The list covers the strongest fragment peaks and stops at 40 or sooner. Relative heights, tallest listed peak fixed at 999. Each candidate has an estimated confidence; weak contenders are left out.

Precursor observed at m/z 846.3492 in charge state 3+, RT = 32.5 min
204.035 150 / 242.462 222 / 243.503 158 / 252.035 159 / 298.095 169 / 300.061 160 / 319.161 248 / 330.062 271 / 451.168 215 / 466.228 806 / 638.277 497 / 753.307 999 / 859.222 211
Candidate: (ac)-M(ox)EC(cam)C(cam)GVC(cam)HTDLHVKNGDFGDK (confidence 55%)
Precursor neutral mass: 2536.026 Da
Annotation: 319.16 is y3, 466.23 is y4, 638.28 is y6

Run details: Enzyme: trypsin.